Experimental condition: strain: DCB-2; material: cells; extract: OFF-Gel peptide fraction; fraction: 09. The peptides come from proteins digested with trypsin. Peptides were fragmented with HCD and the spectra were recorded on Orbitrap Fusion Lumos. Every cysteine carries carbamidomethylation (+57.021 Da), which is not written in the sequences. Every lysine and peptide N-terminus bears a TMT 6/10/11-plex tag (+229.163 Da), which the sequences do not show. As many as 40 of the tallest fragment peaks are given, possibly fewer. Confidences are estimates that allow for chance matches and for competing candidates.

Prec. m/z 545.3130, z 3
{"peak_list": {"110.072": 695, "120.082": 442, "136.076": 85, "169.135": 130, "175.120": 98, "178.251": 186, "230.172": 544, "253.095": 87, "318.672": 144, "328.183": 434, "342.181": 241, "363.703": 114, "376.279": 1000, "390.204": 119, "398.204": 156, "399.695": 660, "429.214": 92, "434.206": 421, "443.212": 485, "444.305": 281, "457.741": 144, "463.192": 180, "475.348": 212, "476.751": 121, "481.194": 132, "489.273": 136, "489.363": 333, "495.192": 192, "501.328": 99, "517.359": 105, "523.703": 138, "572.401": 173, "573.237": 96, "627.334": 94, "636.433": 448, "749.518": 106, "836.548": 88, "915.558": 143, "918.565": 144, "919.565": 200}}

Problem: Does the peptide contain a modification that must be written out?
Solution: No, none to report.

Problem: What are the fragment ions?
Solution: 376.279 -> y1+; 489.363 -> y2+; 636.433 -> y3+; 749.518 -> y4+; 836.548 -> y5+; 390.204 -> b1+; 489.273 -> b2+; 342.181 -> b4++; 399.695 -> b5++; 443.212 -> b6++; 434.206 -> b6-H2O++; 253.095 -> internal HD; 110.072 -> imm. H; 120.082 -> imm. F; 230.172 -> intact tag

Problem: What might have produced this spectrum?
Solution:
* CVGHDSLFIK, probability 99%

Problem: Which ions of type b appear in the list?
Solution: b1, b2, b4, b5 and b6.

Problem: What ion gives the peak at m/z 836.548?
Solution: m/z 836.548 is identified as y5+, representing the last 5 residues (SLFIK), charge 1+.